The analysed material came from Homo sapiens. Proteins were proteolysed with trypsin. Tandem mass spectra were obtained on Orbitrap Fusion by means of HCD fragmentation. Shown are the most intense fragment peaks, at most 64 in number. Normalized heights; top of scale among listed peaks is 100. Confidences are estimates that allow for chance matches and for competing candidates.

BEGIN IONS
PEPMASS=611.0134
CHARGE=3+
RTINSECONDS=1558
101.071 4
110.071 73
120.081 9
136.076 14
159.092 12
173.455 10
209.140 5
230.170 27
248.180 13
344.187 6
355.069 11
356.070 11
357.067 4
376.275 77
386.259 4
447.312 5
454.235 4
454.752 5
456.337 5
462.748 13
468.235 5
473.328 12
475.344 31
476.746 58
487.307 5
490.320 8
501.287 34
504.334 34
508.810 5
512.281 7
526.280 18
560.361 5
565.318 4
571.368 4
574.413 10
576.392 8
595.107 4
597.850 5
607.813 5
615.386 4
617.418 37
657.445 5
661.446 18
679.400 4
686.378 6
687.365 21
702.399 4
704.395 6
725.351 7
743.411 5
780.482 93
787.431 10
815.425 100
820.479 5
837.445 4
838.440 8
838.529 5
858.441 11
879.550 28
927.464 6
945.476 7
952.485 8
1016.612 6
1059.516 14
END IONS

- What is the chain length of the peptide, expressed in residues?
  Residue count: 11.

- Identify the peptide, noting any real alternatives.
    [+229.1629]-GVDWQHVYLQK[+229.1629] | near certain

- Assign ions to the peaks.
  y1 (376.28); y2 (504.33); y3 (617.42); y4 (780.48); y5 (879.55); y6 (1016.61); y6^2 (508.81); b2 (386.26); b3 (501.29); b4 (687.37); b5 (815.43); b6 (952.49); b6^2 (476.75); b7^2 (526.28); b8^2 (607.81); y2-NH3 (487.31); b6-NH3^2 (468.24); a5 (787.43); Q immonium (101.07); H immonium (110.07); Y immonium (136.08); W immonium (159.09); tag ion (230.17)

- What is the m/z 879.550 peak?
  Peak m/z 879.550 -> y5: the last 5 residues (VYLQK), charge 1+.